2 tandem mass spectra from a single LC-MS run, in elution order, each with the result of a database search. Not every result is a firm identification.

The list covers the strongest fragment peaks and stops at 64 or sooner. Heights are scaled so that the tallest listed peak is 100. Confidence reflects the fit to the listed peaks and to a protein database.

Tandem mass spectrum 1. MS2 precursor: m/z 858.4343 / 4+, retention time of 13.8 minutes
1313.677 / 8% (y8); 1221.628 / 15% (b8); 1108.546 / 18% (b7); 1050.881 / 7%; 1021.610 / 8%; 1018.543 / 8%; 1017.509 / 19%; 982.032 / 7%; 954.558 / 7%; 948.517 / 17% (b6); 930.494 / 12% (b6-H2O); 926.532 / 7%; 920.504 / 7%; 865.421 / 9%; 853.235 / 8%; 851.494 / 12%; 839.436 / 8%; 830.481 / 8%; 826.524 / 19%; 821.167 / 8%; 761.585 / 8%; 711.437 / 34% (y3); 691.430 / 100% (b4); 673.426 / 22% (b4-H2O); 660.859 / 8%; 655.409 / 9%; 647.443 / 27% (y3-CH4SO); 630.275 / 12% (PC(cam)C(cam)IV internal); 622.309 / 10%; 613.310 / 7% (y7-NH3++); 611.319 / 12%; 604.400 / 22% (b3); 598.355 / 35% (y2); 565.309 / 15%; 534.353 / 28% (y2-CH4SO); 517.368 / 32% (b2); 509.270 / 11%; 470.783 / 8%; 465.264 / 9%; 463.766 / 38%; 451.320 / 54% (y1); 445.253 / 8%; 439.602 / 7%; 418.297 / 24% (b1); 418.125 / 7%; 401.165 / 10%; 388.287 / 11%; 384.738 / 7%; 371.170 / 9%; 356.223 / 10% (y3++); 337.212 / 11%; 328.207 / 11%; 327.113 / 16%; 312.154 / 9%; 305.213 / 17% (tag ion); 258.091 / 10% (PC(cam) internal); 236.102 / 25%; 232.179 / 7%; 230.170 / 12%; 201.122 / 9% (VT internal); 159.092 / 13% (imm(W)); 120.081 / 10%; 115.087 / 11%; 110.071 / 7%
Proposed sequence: (tmtpro)-LVSSPC(cam)C(cam)IVTSTYGWTAN(deam)MERIM(ox)K(tmtpro) picked at isotope +1
P(correct): 90%
Also possible: none close
Mods: a TMTpro tag on the N-terminus, carbamidomethylation on C6, carbamidomethylation on C7, deamidation on N18, oxidation on M23 and a TMTpro tag on K24
Formula: C136[13C]14H243N33[15N]4O45S4
Source protein: Heat shock protein HSP 90-beta (HSP90AB1, P08238)

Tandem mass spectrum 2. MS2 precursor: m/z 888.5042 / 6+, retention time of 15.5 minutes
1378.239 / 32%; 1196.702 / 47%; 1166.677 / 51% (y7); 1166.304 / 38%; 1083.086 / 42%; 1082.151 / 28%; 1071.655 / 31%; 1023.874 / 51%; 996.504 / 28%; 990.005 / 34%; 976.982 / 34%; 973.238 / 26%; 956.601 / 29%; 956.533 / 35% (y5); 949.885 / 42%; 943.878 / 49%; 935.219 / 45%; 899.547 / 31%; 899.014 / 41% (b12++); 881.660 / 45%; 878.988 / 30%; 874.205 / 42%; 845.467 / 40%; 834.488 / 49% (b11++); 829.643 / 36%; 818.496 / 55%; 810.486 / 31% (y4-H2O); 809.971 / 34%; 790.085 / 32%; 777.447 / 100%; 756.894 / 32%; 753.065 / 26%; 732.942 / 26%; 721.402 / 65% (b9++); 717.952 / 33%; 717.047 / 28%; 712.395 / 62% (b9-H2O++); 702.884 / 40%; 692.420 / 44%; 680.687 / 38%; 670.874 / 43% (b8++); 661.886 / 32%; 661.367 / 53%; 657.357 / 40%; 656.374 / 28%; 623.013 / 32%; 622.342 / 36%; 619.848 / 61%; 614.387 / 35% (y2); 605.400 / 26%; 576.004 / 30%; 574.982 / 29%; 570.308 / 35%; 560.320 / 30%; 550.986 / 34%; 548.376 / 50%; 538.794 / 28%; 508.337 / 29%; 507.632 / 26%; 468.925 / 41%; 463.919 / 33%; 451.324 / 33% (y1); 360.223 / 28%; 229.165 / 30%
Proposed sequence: (tmtpro)-K(tmtpro)DGN(deam)ASGTTLLEALDC(cam)ILPPTRPTDK(tmtpro)PLRLPLQDVYK(tmtpro) picked at isotope +2
P(correct): 55%
Also possible: none close

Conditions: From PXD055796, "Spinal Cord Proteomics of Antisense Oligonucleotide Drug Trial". Biological source: Homo sapiens. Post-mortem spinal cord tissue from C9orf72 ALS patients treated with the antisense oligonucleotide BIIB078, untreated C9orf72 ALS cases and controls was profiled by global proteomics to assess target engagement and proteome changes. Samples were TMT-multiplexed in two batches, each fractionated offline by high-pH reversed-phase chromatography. Protease used: trypsin. Fragmentation was carried out by HCD, with Orbitrap Astral as the instrument.